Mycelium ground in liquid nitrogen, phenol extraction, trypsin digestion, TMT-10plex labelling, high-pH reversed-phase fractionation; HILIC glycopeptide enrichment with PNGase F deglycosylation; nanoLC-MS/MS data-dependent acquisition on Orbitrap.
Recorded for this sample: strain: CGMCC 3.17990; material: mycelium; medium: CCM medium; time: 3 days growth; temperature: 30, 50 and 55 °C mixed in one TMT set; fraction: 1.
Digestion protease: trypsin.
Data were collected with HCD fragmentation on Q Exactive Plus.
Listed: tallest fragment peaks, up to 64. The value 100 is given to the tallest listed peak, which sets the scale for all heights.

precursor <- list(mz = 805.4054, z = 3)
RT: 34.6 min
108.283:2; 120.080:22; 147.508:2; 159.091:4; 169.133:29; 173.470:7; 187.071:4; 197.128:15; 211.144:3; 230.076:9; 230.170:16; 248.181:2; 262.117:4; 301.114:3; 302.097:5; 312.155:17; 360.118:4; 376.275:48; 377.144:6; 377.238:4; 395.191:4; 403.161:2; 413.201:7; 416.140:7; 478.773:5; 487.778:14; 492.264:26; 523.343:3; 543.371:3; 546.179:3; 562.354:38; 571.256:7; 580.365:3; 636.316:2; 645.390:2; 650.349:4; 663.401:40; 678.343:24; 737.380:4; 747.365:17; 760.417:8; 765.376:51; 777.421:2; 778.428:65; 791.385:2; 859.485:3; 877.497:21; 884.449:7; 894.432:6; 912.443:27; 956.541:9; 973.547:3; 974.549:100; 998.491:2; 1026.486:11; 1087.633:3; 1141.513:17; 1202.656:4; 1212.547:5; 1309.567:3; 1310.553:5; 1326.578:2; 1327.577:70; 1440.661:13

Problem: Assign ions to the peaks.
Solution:
120.080 immonium F
159.091 immonium W
169.133 internal-PV-CO
187.071 internal-DA
197.128 internal-PV
211.144 internal-LP
230.076 internal-ND
230.170 tag ion
262.117 internal-FN
301.114 internal-NDA
302.097 internal-DAD
312.155 internal-PVD
376.275 y1
377.144 internal-FND
377.238 b1
403.161 internal-DTW
413.201 internal-PVDT
416.140 internal-NDAD
478.773 y6-H2O++
487.778 y6++
492.264 b2
562.354 y2
645.390 y3-H2O
650.349 a3
663.401 y3
678.343 b3
737.380 a4
747.365 b4-H2O
760.417 y4-H2O
765.376 b4
778.428 y4
859.485 y5-H2O
877.497 y5
884.449 a5
894.432 b5-H2O
912.443 b5
956.541 y6-H2O
974.549 y6
998.491 a6
1026.486 b6
1087.633 y7
1141.513 b7
1202.656 y8
1212.547 b8
1309.567 b9-H2O
1310.553 b9-NH3
1327.577 b9
1440.661 b10

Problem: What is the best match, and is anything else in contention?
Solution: [TMT6plex]-FDWSFNDADLPVDTWK[TMT6plex]
Certainty: near certain, 99%

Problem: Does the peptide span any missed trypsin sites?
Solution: None were missed.

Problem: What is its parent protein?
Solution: Mitogen-activated protein kinase (CTHT_0039110, G0S3W4, Chaetomium thermophilum), residues 315 to 330.

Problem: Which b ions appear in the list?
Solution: b1, b2, b3, b4, b5, b6, b7, b8, b9 and b10.

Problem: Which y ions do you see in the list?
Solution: y1, y2, y3, y4, y5, y6, y7 and y8.